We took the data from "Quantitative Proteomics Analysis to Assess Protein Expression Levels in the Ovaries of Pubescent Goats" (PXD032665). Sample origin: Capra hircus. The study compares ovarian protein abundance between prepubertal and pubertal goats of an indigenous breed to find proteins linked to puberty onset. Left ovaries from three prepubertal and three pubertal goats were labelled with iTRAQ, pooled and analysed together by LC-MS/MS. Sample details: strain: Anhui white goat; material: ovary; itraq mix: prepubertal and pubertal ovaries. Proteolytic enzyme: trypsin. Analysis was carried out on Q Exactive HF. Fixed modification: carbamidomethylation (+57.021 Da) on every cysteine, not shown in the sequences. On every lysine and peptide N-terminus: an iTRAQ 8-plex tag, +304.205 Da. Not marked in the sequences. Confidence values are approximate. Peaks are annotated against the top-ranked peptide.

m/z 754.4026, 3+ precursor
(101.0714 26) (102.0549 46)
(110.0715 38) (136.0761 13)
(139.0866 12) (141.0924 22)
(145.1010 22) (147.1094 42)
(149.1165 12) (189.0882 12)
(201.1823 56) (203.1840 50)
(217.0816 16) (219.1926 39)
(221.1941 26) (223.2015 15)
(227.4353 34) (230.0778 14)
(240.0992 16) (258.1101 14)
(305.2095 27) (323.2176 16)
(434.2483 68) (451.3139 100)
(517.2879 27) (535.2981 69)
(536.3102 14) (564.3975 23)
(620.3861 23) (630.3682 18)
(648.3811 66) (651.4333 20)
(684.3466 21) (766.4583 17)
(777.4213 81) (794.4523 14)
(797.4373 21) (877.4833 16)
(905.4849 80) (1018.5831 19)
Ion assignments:
y1+ +K	451.3139
y2+ +L	564.3975
y3+ +S	651.4333
y4+ +D	766.4583
b1+ +E	434.2483
b2+ +T	535.2981
b3+ +L	648.3811
b4+ +E	777.4213
b5+ +Q	905.4849
b6+ +L	1018.5831
b2-H2O+	517.2879
b3-H2O+	630.3682
a3+	620.3861
a5+	877.4833
internal-SE	217.0816
Q immonium	101.0714
E immonium	102.0549
tag ion	305.2095
Ranking:
1. ETLEQLSEFNDSLK - 99%
Modifications: only the fixed ones
Monoisotopic mass: 2260.2048 Da
Matched intensity: 59%
Bond coverage: 10 of 13
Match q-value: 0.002
Measured neutral mass: 2260.186 Da
Order not fixed by the main ion series: S7-N10